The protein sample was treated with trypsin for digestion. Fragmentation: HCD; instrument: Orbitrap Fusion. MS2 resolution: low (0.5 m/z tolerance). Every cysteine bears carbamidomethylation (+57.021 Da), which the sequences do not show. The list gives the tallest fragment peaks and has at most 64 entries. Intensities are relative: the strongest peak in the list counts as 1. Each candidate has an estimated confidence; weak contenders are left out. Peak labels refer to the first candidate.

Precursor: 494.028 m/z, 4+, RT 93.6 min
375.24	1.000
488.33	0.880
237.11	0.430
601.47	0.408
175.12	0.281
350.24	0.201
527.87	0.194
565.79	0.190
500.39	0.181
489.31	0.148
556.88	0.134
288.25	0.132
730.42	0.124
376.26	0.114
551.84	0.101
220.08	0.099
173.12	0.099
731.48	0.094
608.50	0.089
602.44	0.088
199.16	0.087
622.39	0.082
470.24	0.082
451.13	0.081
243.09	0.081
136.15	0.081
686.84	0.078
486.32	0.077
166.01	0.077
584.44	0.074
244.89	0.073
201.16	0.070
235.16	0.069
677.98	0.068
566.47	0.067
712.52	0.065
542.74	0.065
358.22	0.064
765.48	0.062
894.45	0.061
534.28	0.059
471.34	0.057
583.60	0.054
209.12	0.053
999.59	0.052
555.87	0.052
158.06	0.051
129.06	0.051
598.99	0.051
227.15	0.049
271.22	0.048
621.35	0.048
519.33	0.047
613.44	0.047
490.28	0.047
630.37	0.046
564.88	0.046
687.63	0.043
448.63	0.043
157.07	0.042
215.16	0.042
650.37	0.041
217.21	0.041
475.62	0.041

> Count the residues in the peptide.
A total of 17 residues.

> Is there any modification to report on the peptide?
Nope.

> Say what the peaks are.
{"y3": 375.24, "y4": 488.33, "b2": 237.11, "y5": 601.47, "y1": 175.12, "b3": 350.24, "b10++": 565.79, "b9++": 500.39, "y4 isotope": 489.31, "b10-H2O++ or b15-H2O+++": 556.88, "y2": 288.25, "y6": 730.42, "y3 isotope": 376.26, "b2-NH3": 220.08, "y5 isotope": 602.44, "b11++": 622.39, "y4-H2O": 470.24, "b4": 451.13, "imm Y": 136.15, "b12++": 686.84, "y5-NH3": 584.44, "y6-H2O": 712.52, "y3-NH3": 358.22, "b7": 765.48, "a2": 209.12, "b9": 999.59, "y1-NH3": 158.06, "y2-NH3": 271.22, "y1-H2O": 157.07}

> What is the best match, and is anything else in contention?
VHLTGKEYAMLELLSLR (prob. 0.99)

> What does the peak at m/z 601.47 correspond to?
Assignment for m/z 601.47: y5, i.e. the last 5 residues (LLSLR), charge 1+.

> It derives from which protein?
Chemotaxis protein CheY (HKX05_07920, A0A147IRP4, Sphingomonas sanguinis), residues 148 to 164; the same sequence is also encoded elsewhere (other genes: 3).